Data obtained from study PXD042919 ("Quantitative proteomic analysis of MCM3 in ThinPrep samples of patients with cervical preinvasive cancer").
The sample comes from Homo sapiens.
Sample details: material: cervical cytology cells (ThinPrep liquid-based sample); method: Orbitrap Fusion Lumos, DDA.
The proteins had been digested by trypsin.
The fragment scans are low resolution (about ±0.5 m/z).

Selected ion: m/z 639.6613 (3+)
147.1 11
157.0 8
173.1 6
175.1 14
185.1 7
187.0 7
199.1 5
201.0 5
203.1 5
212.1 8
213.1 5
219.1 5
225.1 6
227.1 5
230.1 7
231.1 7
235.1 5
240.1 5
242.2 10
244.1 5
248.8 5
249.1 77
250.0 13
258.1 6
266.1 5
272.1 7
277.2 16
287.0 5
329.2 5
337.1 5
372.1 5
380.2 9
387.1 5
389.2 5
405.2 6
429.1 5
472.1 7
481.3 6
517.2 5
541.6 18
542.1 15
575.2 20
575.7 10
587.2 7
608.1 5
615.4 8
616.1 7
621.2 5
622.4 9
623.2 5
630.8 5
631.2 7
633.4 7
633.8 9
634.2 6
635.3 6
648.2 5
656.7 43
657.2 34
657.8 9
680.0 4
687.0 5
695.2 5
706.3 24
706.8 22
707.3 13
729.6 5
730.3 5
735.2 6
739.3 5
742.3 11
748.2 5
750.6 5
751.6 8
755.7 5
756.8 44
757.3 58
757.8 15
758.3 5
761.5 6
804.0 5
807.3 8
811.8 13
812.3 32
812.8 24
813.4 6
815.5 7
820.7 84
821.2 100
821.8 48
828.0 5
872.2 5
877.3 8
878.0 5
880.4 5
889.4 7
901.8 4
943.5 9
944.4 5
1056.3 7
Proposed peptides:
1. YIQTVYSTSDRSVIER 99%
Mods: none | Elemental formula: C83H133N23O29 | Calculated mass: 1915.9640 Da | Protein's organism: Homo sapiens | Measured neutral mass: 1915.962 Da | Residues the ladder does not order: Y1-I2, S7-D10, R11-E15
Explained peaks: y14++ = 821.2; a2 = 249.1; y13++ = 757.3; y11++ = 656.7; y12++ = 706.3; y10++ = 575.2; b2 = 277.2; y1 = 175.1; y8-H2O = 943.5; prec-H2O+++ = 633.8; y6++ = 380.2; b3 = 405.2; y8-H2O 13C = 944.4